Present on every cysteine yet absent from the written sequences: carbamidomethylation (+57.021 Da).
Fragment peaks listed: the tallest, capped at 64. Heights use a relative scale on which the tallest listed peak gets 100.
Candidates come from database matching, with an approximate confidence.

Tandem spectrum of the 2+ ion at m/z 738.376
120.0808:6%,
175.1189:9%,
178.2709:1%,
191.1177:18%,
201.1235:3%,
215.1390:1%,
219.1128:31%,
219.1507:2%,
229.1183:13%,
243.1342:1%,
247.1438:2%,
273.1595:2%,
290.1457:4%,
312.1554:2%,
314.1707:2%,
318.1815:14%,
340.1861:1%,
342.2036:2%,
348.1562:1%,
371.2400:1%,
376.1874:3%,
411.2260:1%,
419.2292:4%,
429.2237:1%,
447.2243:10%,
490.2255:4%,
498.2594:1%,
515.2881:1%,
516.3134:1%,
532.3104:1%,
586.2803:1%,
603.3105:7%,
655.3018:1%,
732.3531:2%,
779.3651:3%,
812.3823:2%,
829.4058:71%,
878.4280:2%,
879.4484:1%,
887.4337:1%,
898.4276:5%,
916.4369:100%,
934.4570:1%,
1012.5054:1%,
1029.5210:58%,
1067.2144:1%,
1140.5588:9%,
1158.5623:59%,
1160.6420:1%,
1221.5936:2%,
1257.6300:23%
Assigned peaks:
175.1189 → y1
290.1457 → y2
490.2255 → y4
603.3105 → y5
732.3531 → y6
829.4058 → y7
916.4369 → y8
1029.5210 → y9
1158.5623 → y10
1257.6300 → y11
219.1128 → b2
318.1815 → b3
447.2243 → b4
586.2803 → y5-NH3
812.3823 → y7-NH3
898.4276 → y8-H2O
1140.5588 → y10-H2O
191.1177 → a2
419.2292 → a4
201.1235 → internal-IS
215.1390 → internal-EI-CO
219.1507 → internal-FV-CO
229.1183 → internal-VE
243.1342 → internal-EI
247.1438 → internal-FV
314.1707 → internal-ELA
340.1861 → internal-PEL
342.2036 → internal-VEI
376.1874 → internal-FVE
411.2260 → internal-PELA
120.0808 → immonium F
Call: AFVEISPELAEDR
Match confidence: near certain
Lower-ranked matches: none
Modified residues: none | Chemical formula: C65H102N16O23 | Theoretical neutral mass: 1474.7304 Da | Share of listed intensity explained: 94% | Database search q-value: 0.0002 | Protein: Putative formate dehydrogenase SAV2309 (SAV2309, Q931G2) | Organism: Staphylococcus aureus | Order not shown by the fragments: A1-F2, A10-E11

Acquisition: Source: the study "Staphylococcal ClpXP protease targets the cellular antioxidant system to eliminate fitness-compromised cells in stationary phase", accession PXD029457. Taxonomy: Staphylococcus aureus. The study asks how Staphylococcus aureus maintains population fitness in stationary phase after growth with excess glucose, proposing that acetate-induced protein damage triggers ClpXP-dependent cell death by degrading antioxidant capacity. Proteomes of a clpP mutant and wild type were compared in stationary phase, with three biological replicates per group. Digestion of the proteins employed trypsin. MS used: Orbitrap Fusion Lumos.